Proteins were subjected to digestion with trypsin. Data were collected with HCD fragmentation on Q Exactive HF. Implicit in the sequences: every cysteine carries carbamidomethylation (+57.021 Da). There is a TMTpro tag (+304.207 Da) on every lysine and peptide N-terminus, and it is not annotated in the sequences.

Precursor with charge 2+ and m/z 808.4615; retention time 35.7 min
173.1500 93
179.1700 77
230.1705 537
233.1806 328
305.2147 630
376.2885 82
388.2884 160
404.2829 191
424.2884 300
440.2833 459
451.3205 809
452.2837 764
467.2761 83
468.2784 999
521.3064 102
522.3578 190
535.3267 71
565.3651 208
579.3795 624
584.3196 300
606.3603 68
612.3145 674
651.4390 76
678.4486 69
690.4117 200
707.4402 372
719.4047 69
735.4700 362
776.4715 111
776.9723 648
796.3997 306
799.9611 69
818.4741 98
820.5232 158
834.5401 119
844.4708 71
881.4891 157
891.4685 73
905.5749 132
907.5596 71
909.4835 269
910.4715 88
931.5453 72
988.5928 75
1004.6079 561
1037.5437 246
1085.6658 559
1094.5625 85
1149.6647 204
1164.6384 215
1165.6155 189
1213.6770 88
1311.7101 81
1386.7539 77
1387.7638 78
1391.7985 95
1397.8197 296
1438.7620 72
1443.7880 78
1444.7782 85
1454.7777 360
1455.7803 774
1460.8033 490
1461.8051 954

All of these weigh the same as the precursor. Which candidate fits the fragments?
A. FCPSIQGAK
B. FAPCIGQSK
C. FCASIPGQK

(A)
Ion types: b and y; matched: 14 for A, 4 for B and 8 for C.

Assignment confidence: 99%
Labelled peaks: 305.2147 -> cleaved tag | 424.2884 -> a1 | 451.3205 -> y1 | 452.2837 -> b1 | 522.3578 -> y2 | 579.3795 -> y3 | 584.3196 -> a2 | 612.3145 -> b2 | 690.4117 -> y4-NH3 | 707.4402 -> y4 | 796.3997 -> b4 | 820.5232 -> y5 | 881.4891 -> a5 | 891.4685 -> b5-H2O | 907.5596 -> y6 | 909.4835 -> b5 | 1004.6079 -> y7 | 1037.5437 -> b6 | 1094.5625 -> b7 | 1164.6384 -> y8